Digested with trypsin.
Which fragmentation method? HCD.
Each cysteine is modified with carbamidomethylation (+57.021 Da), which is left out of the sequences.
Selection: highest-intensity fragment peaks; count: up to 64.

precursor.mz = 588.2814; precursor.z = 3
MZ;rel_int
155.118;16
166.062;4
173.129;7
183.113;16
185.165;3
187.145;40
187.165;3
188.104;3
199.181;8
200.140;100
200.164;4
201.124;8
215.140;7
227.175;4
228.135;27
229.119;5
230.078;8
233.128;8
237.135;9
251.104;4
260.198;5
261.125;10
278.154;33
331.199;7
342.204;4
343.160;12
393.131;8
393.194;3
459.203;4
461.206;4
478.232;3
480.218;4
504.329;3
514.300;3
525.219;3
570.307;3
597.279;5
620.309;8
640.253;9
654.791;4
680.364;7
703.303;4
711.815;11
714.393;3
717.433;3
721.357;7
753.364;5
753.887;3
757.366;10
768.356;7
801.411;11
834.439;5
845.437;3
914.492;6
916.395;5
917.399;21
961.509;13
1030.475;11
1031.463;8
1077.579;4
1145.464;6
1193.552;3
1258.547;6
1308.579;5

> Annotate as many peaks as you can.
278.15 -> y2+, 620.31 -> y5+, 757.37 -> y6+, 917.40 -> y7+, 459.20 -> y7++, 1030.48 -> y8+, 1193.55 -> y9+, 597.28 -> y9++, 1308.58 -> y10+, 654.79 -> y10++, 711.82 -> y11++, 768.36 -> y12++, 228.14 -> b2+, 261.13 -> y2-NH3+, 703.30 -> y11-NH3++, 200.14 -> a2+, 199.18 -> internal-II-CO, 201.12 -> internal-LD-CO, 227.18 -> internal-II, 229.12 -> internal-LD, 230.08 -> internal-ND, 343.16 -> internal-IND, 480.22 -> internal-HNLD

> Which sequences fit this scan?
NIINDYICHNLDMK
Confidence in the match: 99%
Could also be: none close

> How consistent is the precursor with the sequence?
The mass error is +2.6 ppm, as the calculated m/z is 588.2799.

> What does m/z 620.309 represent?
Peak m/z 620.309 -> y5+: the last 5 residues (NLDMK), charge 1+.

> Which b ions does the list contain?
b2.